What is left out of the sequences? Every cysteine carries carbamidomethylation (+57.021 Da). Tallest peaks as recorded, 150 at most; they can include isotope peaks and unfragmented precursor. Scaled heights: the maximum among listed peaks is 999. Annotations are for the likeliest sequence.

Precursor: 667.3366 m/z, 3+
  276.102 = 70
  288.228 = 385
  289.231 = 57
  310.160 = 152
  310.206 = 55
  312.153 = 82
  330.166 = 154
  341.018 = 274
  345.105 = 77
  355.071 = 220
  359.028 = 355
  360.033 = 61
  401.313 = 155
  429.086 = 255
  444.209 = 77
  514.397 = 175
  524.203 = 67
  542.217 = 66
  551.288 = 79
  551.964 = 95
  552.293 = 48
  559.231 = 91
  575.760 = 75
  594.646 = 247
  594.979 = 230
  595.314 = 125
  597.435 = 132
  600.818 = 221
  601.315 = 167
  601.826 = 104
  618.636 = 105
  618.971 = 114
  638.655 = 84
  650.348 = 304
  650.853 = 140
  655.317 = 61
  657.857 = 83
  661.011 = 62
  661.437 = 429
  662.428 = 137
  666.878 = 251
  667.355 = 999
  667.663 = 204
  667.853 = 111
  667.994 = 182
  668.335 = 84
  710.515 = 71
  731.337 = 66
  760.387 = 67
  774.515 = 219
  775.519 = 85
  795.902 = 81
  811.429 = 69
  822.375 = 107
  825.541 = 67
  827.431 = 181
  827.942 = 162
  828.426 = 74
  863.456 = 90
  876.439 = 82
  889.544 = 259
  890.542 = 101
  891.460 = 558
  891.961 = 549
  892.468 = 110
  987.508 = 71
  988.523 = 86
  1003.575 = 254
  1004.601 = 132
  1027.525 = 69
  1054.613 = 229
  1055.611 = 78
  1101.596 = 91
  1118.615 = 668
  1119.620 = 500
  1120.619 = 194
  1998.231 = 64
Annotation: 551.288 -> y11^2+ | 600.818 -> y12^2+ +V | 650.348 -> y13^2+ +V | 827.431 -> y14^2+ +K[Biotin] | 891.460 -> y16^2+ +GA | 594.646 -> y16^3+ | 276.102 -> b3 +SMG | 1027.525 -> b9 | 594.979 -> y16^3+ isotope | 595.314 -> y16^3+ 2nd isotope | 601.315 -> y12^2+ isotope | 650.853 -> y13^2+ isotope | 891.961 -> y16^2+ isotope | 892.468 -> y16^2+ 2nd isotope
Possible peptides:
1) SMGAK[Biotin]VVAGWAEAGAGRR (confidence 0.40)
Observed mass: 1998.988 Da

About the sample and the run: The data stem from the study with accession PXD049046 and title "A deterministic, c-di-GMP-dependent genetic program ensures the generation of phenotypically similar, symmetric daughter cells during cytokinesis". Sampled organism(s): Myxococcus xanthus. Sample conditions: material: cells; treatment: biotin 100 µM and cephalexin 35 µg/ml; time: 4 h; medium: 1% CTT liquid medium; extract: streptavidin enrichment of biotinylated proteins, on-bead tryptic digest. Digestion protease: trypsin. Run on Orbitrap Exploris 480, fragmented with HCD.